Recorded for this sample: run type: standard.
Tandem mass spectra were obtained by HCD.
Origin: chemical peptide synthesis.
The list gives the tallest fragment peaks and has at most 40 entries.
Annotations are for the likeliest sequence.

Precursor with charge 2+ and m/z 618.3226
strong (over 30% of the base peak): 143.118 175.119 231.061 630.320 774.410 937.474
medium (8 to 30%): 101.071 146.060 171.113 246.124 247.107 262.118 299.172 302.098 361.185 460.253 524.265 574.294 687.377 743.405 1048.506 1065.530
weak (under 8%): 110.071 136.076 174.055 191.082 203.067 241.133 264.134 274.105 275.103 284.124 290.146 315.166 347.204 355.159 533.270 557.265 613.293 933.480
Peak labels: y1 +R 175.119; y2 +D 290.146; y3 +A 361.185; y4 +V 460.253; y5 +N 574.294; y6 +L 687.377; y7 +S 774.410; y8 +Y 937.474; y9 +Q 1065.530; y9^2 533.270; b2 +GI 171.113; b3 +Q 299.172; y5-17 557.265; y9-17 1048.506; y9-18^2 524.265; a2 143.118; internal SLN 315.166; Q immonium 101.071; Y immonium 136.076
Suggested sequence: GIQYSLNVADR [confident, 99%]
Calculated monoisotopic mass: 1234.6306 Da; Matched intensity: 55%; Backbone bonds with an ion: 9 of 10; Neutral mass: 1234.631 Da; Order not fixed by the main ion series: G1-I2